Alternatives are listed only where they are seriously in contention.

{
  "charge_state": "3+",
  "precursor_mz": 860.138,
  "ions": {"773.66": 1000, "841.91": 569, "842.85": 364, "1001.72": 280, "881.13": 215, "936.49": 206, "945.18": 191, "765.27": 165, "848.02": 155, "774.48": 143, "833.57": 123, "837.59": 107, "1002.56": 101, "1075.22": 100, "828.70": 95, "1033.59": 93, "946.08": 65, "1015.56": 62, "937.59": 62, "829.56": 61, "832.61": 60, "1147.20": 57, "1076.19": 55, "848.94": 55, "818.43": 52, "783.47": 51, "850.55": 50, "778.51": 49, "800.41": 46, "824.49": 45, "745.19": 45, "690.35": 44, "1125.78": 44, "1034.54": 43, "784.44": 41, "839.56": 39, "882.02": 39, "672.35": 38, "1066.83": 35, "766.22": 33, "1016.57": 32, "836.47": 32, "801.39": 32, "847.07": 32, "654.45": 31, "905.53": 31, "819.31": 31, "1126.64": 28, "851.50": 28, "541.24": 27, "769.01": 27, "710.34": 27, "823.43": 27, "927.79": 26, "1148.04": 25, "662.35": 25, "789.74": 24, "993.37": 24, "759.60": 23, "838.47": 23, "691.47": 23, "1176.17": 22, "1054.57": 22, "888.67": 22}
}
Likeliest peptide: AGVTTFLQSQPPAAASDLLATHLLR
Posterior probability: 90%
Formula: C115H188N32O35
Explained intensity: 45%
Bond coverage: 9 of 24
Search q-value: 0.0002
Source protein: Nucleoporin Nup133/Nup155-like N-terminal domain-containing protein (CHLRE_12g521750v5, A0A2K3D472)
Protein positions: 1018-1042
Taxon: Chlamydomonas reinhardtii
Measured neutral mass: 2577.392 Da
Order not shown by the fragments: A1-T5, P11-D17, A20-R25
Assignments:
710.34,y6
823.43,y7
936.49,y8
773.66,y15^2
837.59,y16^2
881.13,y17^2
945.18,y18^2
1001.72,y19^2
1075.22,y20^2
690.35,b7
818.43,b8
905.53,b9
828.70,y16-H2O^2
1033.59,b10 or y9-H2O
691.47,b7+i
819.31,b8+i
937.59,y8+i

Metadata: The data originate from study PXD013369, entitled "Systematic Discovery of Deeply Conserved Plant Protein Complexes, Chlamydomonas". The material is from Chlamydomonas reinhardtii. Recorded for this sample: run type: fraction series; strain: UTEX 2337 (cell wall-less); material: whole cells; extract: nuclear extract (CelLytic PN kit); method: size exclusion fractionation (BioSep-SEC-s4000), Orbitrap Fusion; fraction: 14. The proteins had been digested by trypsin. Fragment m/z values are accurate only to about 0.5.